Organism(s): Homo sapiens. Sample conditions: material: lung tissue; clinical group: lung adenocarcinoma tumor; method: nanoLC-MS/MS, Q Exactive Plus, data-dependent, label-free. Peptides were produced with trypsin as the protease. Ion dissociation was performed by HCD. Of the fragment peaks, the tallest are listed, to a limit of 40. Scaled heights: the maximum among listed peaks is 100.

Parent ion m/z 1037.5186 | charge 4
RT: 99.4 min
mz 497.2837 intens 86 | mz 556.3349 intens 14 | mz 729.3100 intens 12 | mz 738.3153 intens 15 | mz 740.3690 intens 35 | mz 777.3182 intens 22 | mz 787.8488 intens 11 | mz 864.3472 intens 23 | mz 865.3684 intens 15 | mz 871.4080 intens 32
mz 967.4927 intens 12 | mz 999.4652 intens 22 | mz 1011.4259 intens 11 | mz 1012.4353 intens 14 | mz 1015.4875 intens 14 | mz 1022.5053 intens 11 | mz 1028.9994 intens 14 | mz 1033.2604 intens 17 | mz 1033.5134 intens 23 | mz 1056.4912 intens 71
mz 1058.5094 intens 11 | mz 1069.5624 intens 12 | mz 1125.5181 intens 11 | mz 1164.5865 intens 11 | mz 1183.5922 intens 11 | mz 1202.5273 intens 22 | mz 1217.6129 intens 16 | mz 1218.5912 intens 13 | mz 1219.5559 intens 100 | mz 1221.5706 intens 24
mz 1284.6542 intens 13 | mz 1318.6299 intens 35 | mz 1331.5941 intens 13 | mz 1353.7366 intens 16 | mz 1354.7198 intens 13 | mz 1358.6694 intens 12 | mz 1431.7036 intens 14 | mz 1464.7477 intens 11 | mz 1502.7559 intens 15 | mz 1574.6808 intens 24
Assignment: EGNDLYHEMIESGVINLKDATSKVALVYGQMNEPPGAR isolated at M+1
Assignment confidence: 0.60
Other possibilities: EGNDLYHEMIESGVIN(deam)LKDATSKVALVYGQMNEPPGAR, 0.30
Deamidation and a 13C precursor both add about 1 Da.
Source protein: ATP synthase F(1) complex subunit beta, mitochondrial (ATP5F1B, P06576)
Position in protein: 242-279
Species: Homo sapiens
Matched peaks, taking the likeliest candidate: y5 = 497.28, b13-H2O^2+ = 729.31, b13^2+ = 738.32, y7 = 740.37, b14^2+ = 787.85, y8 = 871.41, y9 = 999.47, y10 = 1056.49, y22-NH3^2+ = 1164.59, b10 = 1202.53, y11 = 1219.56, y12 = 1318.63, y13 = 1431.70, y14 = 1502.76, b14 = 1574.68